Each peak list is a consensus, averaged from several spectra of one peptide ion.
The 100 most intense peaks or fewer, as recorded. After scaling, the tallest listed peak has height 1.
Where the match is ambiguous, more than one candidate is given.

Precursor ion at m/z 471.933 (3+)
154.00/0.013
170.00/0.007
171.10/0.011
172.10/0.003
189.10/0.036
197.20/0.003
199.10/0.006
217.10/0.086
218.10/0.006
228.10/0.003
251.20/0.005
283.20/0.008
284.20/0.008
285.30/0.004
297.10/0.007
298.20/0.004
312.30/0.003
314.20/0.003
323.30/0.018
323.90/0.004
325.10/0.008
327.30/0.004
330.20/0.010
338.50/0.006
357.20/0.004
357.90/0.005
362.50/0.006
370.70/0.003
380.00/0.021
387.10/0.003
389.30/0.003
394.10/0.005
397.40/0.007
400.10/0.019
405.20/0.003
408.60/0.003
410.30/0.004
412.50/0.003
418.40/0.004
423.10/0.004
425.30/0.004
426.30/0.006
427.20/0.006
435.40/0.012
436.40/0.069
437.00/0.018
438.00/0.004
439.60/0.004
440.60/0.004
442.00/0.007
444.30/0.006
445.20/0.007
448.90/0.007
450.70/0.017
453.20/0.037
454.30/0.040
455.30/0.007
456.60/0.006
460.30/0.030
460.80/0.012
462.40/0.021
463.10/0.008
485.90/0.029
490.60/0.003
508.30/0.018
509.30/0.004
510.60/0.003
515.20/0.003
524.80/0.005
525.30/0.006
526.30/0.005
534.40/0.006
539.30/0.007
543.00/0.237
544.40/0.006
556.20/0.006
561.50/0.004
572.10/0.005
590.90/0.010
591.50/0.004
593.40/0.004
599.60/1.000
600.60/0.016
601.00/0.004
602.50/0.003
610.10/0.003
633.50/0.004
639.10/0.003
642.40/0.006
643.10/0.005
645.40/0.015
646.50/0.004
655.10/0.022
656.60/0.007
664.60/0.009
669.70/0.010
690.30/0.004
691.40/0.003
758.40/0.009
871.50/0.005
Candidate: SEINVLLHGIYR [almost certain]
Intensity explained: 68%
Bond coverage: 5 of 11
Protein: Tetratricopeptide repeat protein 1 (tpr1, O42668)
Location: 135-146
Protein's organism: Schizosaccharomyces pombe
Order not shown by the fragments: S1-E2, L7-R12
Marked peaks:
189.10  a2
217.10  b2
380.00  y6 2+
436.40  y7 2+
485.90  y8 2+
543.00  y9 2+
599.60  y10 2+
655.10  y11-H2O 2+

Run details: The sample is from Schizosaccharomyces pombe. The fragments were produced by CID. Fragment m/z values are accurate only to about 0.5.